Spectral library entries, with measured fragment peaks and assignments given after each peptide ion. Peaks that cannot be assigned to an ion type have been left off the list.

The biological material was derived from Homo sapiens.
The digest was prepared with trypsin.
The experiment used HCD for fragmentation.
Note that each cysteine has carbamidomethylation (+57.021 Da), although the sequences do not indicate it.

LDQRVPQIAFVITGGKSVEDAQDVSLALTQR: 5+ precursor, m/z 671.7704
101.071 = 12 "imm(Q)"
120.081 = 38 "imm(F)"
185.165 = 15 "int VI-CO"
201.124 = 21 "a2"
213.160 = 11 "int VI"
244.093 = 14 "int DQ"
303.178 = 13 "y2"
315.129 = 7 "int DAQ"
404.226 = 37 "y3"
419.230 = 12 "b7++"
475.777 = 18 "b8++"
511.294 = 31 "b9++"
517.310 = 58 "y4"
584.824 = 32 "b10++"
585.329 = 32 "b10++ isotope"
588.348 = 100 "y5"
612.346 = 7 "b5"
634.365 = 50 "b11++"
690.899 = 14 "b12++"
701.434 = 34 "y6"
741.419 = 14 "b13++"
788.466 = 85 "y7"
837.452 = 20 "b7"
955.541 = 7 "b18++"
1002.564 = 15 "y9"
1020.051 = 6 "b19++"
1021.577 = 15 "b9"
1077.569 = 14 "b20++"
1113.098 = 12 "b21++"
1113.582 = 12 "y10-NH3"
Estimated confidence: 99%

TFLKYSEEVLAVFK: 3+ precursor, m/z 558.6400
102.055 = 23 "imm(E)"
120.081 = 87 "imm(F)"
129.102 = 100 "y1-H2O"
130.086 = 24 "y1-NH3"
136.076 = 87 "imm(Y)"
143.118 = 7 "int AV-CO"
147.113 = 32 "y1"
157.133 = 11 "int LA-CO"
171.113 = 7 "int AV"
185.129 = 17 "int LA"
185.165 = 12 "int VL-CO"
201.123 = 12 "int EV-CO"
213.159 = 8 "int VL"
221.128 = 94 "a2"
229.118 = 6 "int EV"
242.186 = 12 "int LK"
249.123 = 21 "b2"
284.197 = 11 "int VLA"
294.181 = 38 "y2"
393.249 = 15 "y3"
464.286 = 22 "y4"
509.185 = 6 "int YSEE"
577.368 = 25 "y5"
656.855 = 5 "y11++"
676.436 = 7 "y6"
805.480 = 6 "y7"
1021.549 = 7 "y9"
Estimated confidence: 90%

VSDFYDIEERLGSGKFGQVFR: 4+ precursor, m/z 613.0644
101.072 = 7 "imm(Q)"
102.055 = 11 "imm(E)"
120.081 = 100 "imm(F)"
136.076 = 40 "imm(Y)"
159.112 = 23 "a2"
169.097 = 5 "b2-H2O"
187.108 = 9 "b2"
201.122 = 8 "int DI-CO"
203.067 = 7 "int SD"
229.119 = 8 "int DI"
235.108 = 34 "int DF-CO"
263.103 = 13 "int DF"
284.126 = 4 "b3-H2O"
302.135 = 8 "b3"
350.134 = 7 "int SDF"
606.330 = 8 "y5"
667.675 = 26 "y17+++"
716.695 = 19 "y18+++"
736.373 = 6 "y6-NH3"
740.903 = 4 "y13++"
741.402 = 6 "y13++ isotope"
753.406 = 25 "y6"
755.039 = 8 "y19+++"
755.376 = 20 "y19+++ isotope"
784.049 = 26 "y20+++"
805.425 = 29 "y14++"
861.964 = 27 "y15++"
919.482 = 44 "y16++"
1001.014 = 42 "y17++"
Estimated confidence: 99%

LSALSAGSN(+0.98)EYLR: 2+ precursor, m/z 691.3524
157.134 = 14 "int AL-CO"
173.129 = 5 "a2"
175.119 = 6 "y1"
183.113 = 22 "b2-H2O"
185.129 = 3 "int AL"
201.124 = 17 "b2"
254.150 = 72 "b3-H2O"
272.160 = 47 "b3"
451.269 = 5 "y3"
580.306 = 9 "y4"
782.370 = 6 "y6"
839.389 = 44 "y7"
910.427 = 49 "y8"
997.457 = 100 "y9"
1110.532 = 7 "y10"
1181.571 = 6 "y11"
Estimated confidence: 99%

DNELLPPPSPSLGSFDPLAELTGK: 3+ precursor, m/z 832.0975
129.103 = 4 "y1-H2O"
183.150 = 3 "int LP-CO"
185.092 = 3 "int PS"
195.113 = 4 "int PP"
204.135 = 9 "y2"
211.144 = 3 "int LP"
213.051 = 5 "b2-NH3"
230.078 = 30 "b2"
243.135 = 4 "int EL"
244.094 = 5 "int NE"
282.145 = 4 "int PPS"
305.182 = 15 "y3"
331.125 = 3 "a3"
341.110 = 4 "b3-H2O"
342.093 = 9 "b3-NH3"
357.178 = 6 "int NEL"
359.120 = 72 "b3"
379.198 = 17 "int PPPS"
411.224 = 4 "int PLAE"
414.745 = 7 "y8++"
418.267 = 11 "y4"
444.210 = 5 "a4"
454.193 = 7 "b4-H2O"
455.178 = 18 "b4-NH3"
472.204 = 62 "b4"
547.311 = 7 "y5"
557.295 = 7 "a5"
563.284 = 6 "int PPPSPS"
568.264 = 8 "b5-NH3"
585.289 = 23 "b5"
618.346 = 9 "y6"
682.346 = 5 "b6"
731.431 = 3 "y7"
766.405 = 9 "y15++"
828.483 = 46 "y8"
858.445 = 7 "y17++"
897.968 = 4 "y18-H2O++"
906.974 = 44 "y18++"
943.511 = 13 "y9"
946.495 = 11 "y19-H2O++"
955.501 = 100 "y19++"
1012.043 = 6 "y20++"
1090.582 = 8 "y10"
1177.609 = 7 "y11"
1234.634 = 17 "y12"
1531.805 = 5 "y15"
1715.884 = 5 "y17"
Estimated confidence: 99%